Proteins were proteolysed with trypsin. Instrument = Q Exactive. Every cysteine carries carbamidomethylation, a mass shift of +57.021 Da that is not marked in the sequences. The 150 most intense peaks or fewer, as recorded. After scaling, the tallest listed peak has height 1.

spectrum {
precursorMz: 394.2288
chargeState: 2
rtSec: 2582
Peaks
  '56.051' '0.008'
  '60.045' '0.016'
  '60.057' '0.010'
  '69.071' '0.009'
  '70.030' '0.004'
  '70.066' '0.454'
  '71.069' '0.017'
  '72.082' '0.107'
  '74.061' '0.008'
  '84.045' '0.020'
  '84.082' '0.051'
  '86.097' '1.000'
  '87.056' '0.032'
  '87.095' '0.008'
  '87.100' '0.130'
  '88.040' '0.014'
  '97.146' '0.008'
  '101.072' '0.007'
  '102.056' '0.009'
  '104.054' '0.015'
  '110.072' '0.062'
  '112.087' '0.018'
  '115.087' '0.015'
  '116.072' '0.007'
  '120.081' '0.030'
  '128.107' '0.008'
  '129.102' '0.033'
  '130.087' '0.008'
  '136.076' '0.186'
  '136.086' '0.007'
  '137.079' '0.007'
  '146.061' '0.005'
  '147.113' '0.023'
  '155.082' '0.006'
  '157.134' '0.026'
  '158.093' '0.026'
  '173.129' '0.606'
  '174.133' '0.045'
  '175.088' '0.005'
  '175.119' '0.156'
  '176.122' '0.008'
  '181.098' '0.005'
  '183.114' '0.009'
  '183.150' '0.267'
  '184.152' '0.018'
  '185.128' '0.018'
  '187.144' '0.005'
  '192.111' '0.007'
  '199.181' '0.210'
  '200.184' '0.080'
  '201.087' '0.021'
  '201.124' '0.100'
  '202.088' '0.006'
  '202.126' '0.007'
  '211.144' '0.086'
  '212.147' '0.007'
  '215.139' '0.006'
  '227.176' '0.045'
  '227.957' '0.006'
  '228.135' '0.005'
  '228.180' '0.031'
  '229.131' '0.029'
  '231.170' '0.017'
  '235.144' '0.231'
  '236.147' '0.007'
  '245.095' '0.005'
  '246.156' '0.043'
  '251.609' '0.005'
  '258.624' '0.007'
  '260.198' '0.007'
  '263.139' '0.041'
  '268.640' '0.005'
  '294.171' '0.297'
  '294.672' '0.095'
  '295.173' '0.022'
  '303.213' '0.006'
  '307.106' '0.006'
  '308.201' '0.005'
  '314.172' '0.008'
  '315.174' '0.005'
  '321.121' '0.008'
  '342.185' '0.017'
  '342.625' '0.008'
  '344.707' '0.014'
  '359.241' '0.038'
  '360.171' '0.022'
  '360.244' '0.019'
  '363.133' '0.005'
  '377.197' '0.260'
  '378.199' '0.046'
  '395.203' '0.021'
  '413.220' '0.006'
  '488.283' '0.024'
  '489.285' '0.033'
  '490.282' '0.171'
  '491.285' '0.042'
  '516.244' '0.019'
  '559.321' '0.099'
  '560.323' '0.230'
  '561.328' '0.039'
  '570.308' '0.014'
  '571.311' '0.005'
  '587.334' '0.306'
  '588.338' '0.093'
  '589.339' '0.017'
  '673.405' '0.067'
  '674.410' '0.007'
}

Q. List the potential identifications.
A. {"SLPIMAR": 0.99}

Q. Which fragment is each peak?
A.
175.119	y1
246.156	y2
377.197	y3
490.282	y4
587.334	y5
294.171	y5^2+
201.124	b2
158.093	y1-NH3
229.131	y2-NH3
360.171	y3-NH3
570.308	y5-NH3
183.114	b2-H2O
60.045	a1
173.129	a2
183.150	internal LP-CO
211.144	internal LP
342.185	internal PIM
413.220	internal PIMA
70.066	imm(P)
86.097	imm(L/I)
104.054	imm(M)
112.087	imm(R-NH3)
71.069	imm(P) isotope
87.100	imm(L/I) isotope
174.133	a2 isotope
176.122	y1 isotope
184.152	internal LP-CO isotope
202.126	b2 isotope
212.147	internal LP isotope
294.672	y5^2+ isotope
295.173	y5^2+ 2nd isotope
378.199	y3 isotope
491.285	y4 isotope
571.311	y5-NH3 isotope
588.338	y5 isotope
589.339	y5 2nd isotope

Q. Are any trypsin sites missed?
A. No, none.